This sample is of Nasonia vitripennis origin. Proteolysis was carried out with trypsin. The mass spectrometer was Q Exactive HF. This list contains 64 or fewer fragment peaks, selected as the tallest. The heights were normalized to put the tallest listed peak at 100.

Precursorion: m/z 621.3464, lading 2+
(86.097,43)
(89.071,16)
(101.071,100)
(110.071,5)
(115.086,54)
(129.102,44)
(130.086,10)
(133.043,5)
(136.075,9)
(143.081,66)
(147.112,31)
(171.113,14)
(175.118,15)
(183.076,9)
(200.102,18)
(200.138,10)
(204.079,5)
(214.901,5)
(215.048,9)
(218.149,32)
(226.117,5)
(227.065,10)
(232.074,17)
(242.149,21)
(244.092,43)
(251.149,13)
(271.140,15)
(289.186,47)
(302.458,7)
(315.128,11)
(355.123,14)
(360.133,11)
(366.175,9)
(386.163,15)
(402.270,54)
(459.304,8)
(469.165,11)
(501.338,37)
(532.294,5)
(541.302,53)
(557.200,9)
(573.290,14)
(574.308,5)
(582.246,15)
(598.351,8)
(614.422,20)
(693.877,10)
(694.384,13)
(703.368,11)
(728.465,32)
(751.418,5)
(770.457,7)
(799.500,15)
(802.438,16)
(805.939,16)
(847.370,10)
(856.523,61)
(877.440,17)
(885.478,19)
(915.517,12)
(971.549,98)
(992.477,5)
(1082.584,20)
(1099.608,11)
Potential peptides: {"AAQDGANIVLAAK": "99%"}
PTMs: none
Chemical formula: C53H92N16O18
Calculated monoisotopic mass: 1240.6776 Da
Precursor mass error: +0.6 ppm
Cleavages seen: 11 of 12
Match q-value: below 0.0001
Source protein: Hydroxysteroid dehydrogenase-like protein 2 (100117097, A0A7M7G8R7)
Taxon: Nasonia vitripennis
Neutral mass: 1240.678 Da
Stretches of unproven order: none
Interpreted peaks:
* 147.11 = y1
* 218.15 = y2
* 289.19 = y3
* 402.27 = y4
* 501.34 = y5
* 614.42 = y6
* 728.47 = y7
* 799.50 = y8
* 856.52 = y9
* 971.55 = y10
* 1099.61 = y11
* 143.08 = b2
* 271.14 = b3
* 386.16 = b4
* 129.10 = y1-H2O
* 130.09 = y1-NH3
* 200.14 = y2-H2O
* 1082.58 = y11-NH3
* 541.30 = y11-H2O++
* 115.09 = a2
* 200.10 = internal AQ
* 244.09 = internal QD
* 315.13 = internal AQD
* 86.10 = Imm-L/I
* 101.07 = Imm-Q